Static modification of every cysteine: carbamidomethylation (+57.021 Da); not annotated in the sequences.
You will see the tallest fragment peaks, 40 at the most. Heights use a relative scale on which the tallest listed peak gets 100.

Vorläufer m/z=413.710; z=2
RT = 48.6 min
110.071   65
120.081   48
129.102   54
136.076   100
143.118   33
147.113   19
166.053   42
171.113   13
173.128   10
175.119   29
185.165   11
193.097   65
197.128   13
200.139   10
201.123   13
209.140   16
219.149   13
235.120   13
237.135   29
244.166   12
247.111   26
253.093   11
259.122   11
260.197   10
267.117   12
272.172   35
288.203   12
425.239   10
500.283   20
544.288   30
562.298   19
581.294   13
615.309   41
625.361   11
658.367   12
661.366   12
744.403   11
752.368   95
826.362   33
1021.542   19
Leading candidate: HPVIDVM(+15.99)
Confidence: uncertain, 45%
Observed mass: 825.405 Da
Fragment matches: [(110.071, "Imm-H"), (166.053, "y1"), (544.288, "b5-H2O"), (247.111, "y2-H2O"), (562.298, "b5"), (201.123, "y2-CH4SO"), (235.120, "b2"), (661.366, "b6")]

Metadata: The enzyme used for digestion was trypsin. Which instrument? Orbitrap Exploris 480.